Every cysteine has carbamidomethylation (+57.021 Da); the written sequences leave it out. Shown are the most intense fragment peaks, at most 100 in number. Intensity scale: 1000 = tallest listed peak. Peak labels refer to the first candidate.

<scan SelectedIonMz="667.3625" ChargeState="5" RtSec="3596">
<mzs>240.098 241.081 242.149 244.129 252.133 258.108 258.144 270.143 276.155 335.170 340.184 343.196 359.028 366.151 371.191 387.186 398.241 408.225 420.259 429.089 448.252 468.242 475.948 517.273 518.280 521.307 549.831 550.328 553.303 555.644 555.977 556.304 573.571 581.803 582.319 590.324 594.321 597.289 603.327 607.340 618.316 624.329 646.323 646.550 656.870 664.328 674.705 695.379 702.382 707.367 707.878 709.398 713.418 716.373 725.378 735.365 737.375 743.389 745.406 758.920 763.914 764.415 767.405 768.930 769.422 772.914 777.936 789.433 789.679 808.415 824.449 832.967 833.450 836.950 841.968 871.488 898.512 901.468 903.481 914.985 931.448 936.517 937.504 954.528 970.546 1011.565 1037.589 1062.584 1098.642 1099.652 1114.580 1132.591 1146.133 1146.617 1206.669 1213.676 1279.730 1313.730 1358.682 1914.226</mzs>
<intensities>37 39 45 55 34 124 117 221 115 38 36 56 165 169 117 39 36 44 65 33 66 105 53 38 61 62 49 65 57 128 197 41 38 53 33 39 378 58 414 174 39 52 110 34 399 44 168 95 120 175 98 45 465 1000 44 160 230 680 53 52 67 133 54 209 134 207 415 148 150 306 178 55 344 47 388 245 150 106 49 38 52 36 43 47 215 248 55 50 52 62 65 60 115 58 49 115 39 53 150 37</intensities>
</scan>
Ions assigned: 276.155 -> y(2) +EK, 518.280 -> y(4) +LE, 743.389 -> y(6) +PQ, 871.488 -> y(7) +K, 970.546 -> y(8) +V, 1098.642 -> y(9) +K, 549.831 -> y(9)++, 1213.676 -> y(10) +D, 607.340 -> y(10)++, 656.870 -> y(11)++ +V, 713.418 -> y(12)++ +I, 475.948 -> y(12)+++, 777.936 -> y(13)++ +E, 841.968 -> y(14)++ +Q, 898.512 -> y(15)++ +I, 1011.565 -> y(17)++ +PE, 674.705 -> y(17)+++, 1146.133 -> y(20)++ +PAT, 764.415 -> y(20)+++, 258.144 -> y(2)-H2O, 387.186 -> y(3)-H2O, 725.378 -> y(6)-H2O, 768.930 -> y(13)-H2O++, 769.422 -> y(13)-NH3++, 832.967 -> y(14)-H2O++, 833.450 -> y(14)-NH3++, 954.528 -> y(16)-NH3++, 1146.617 -> b(12)-CH4SO, 597.289 -> b(12)-NH3++, 240.098 -> int. QE-H2O, 242.149 -> int. IQ, 244.129 -> int. DK, 252.133 -> int. PAT-H2O, 258.108 -> int. QE, 270.143 -> int. PAT, 340.184 -> int. PEI, 343.196 -> int. VDK, 371.191 -> int. EIQ, 398.241 -> int. KPAT, 468.242 -> int. PEIQ, 550.328 -> y(9)++ isotope, 1099.652 -> y(9) isotope
Best match: [Acetyl]-M[Oxidation]IPGGLSEAKPATPEIQEIVDKVKPQLEEK
Match probability: 90%
Mods: acetylation on the N-terminus and oxidation on M1
Precursor error: +5.3 ppm
Explained intensity: 50%
Protein: Cystatin-A (CSTA, P01040)
Organism: Homo sapiens
Neutral mass: 3331.776 Da

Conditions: Biological source: Homo sapiens. The sample: material: urine; method: MStern blot, Q Exactive, 75 min gradient, DDA. Peptides were produced with trypsin as the protease. Fragment ions were generated by HCD.